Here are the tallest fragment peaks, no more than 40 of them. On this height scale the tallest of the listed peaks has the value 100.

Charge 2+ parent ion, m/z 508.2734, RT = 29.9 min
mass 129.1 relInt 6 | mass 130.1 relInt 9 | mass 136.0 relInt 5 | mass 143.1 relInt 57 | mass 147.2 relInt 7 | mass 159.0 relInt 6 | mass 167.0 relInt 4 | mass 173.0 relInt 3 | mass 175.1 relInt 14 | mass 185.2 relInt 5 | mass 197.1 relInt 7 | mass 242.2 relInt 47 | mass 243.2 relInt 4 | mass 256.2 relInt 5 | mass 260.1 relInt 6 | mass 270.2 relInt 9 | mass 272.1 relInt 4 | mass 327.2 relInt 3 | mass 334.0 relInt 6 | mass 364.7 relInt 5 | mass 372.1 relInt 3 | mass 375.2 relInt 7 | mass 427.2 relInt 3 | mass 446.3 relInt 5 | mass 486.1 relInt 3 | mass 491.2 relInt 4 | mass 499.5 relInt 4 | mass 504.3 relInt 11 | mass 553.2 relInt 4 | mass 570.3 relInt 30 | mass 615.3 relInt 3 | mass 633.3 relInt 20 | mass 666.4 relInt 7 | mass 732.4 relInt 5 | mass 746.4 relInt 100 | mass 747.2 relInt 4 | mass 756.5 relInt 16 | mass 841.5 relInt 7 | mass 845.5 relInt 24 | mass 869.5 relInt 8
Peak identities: 175.1 [y1] | 375.2 [y3] | 504.3 [y4] | 633.3 [y5] | 746.4 [y6] | 845.5 [y7] | 270.2 [b2] | 841.5 [b7] | 615.3 [y5-H2O] | 143.1 [a1] | 242.2 [a2] | 499.5 [p-H2O 2+] | 747.2 [y6 13C]
Candidate peptides:
1. [+57.0215]-LVIEEAER, 85%
Elemental formula: C43H74N12O16; Calculated mass: 1014.5346 Da; Precursor error: -2.3 ppm; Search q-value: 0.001; From protein: T-complex protein 1 subunit delta (CCT4, P50991); Taxon: Homo sapiens; Order taken from the database: A6-E7

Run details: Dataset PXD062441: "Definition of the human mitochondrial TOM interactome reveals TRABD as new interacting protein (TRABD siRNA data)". Origin (species): Homo sapiens. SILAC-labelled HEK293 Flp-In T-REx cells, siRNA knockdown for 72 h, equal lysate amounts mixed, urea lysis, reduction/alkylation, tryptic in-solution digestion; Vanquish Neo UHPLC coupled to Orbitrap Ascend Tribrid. Experimental condition: strain: HEK293 Flp-In T-REx; material: whole cell lysate; medium: SILAC DMEM high glucose with 10% dialyzed FBS; time: 72 h after siRNA transfection; silac mix: TRABD siRNA versus non-targeting siRNA. Peptides were produced with trypsin as the protease. Fragmentation: HCD; instrument: Orbitrap Ascend. Fragment masses are of low resolution, good to about 0.5 m/z.